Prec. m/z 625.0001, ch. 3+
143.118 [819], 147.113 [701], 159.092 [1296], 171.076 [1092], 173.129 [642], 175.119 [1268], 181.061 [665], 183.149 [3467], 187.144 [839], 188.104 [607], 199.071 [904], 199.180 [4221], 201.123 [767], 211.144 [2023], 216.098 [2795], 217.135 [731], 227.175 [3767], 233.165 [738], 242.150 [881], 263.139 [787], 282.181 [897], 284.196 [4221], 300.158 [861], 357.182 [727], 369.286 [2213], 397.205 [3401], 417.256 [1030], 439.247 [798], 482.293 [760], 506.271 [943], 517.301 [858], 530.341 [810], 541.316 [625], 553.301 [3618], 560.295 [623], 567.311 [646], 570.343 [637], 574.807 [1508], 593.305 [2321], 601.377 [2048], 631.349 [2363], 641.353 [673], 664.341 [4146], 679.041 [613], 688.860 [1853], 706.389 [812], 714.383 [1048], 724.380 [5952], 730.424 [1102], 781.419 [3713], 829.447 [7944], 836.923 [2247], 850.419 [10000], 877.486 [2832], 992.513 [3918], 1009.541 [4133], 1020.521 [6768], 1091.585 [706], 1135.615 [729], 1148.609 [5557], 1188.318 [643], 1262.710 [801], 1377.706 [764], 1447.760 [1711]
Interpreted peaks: 147.113 y(1) +K, 417.256 y(3) +NR, 530.341 y(4) +I, 601.377 y(5) +A, 730.424 y(6) +E, 877.486 y(7) +F, 439.247 y(7) 2+, 992.513 y(8) +D, 1091.585 y(9) +V, 1148.609 y(10) +G, 574.807 y(10) 2+, 631.349 y(11) 2+ +I, 688.860 y(12) 2+ +D, 1447.760 y(13) +A, 724.380 y(13) 2+, 829.447 y(15) 2+ +PL, 553.301 y(15) 3+, 216.098 b(2) +TN, 199.071 b(2)-NH3, 188.104 a(2), 282.181 PLA internal, 300.158 LAD internal, 397.205 PLAD internal, 567.311 PLADIG internal
Match: TNPLADIGVDFEAINRK
Chance of being right: 99%
Modifications: none
Molecular formula: C82H133N23O27
Calculated monoisotopic mass: 1871.9741 Da
Mass error: +2.3 ppm
Intensity explained: 42%
Backbone bonds with an ion: 13 of 16
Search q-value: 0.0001
Measured neutral mass: 1871.978 Da
Residues whose order the peaks leave open: T1-N2, P3-L4, N15-R16
Looks chimeric with: LLGIWASPFSR (2+, m/z 623.85): 175.119 y(1), 227.175 b(2), 284.196 b(3), 506.271 y(4), 593.305 y(5), 664.341 y(6), 850.419 y(7), 1020.521 y(9)

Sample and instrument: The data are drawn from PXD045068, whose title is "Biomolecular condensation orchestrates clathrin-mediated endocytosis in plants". Species sampled: Arabidopsis thaliana. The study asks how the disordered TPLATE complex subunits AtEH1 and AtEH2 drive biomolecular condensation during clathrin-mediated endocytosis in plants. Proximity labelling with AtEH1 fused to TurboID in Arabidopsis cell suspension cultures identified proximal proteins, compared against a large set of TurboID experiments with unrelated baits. Sample conditions: strain: PSB-D; material: cell suspension culture. The peptides come from proteins digested with trypsin. Spectra were acquired on Q Exactive.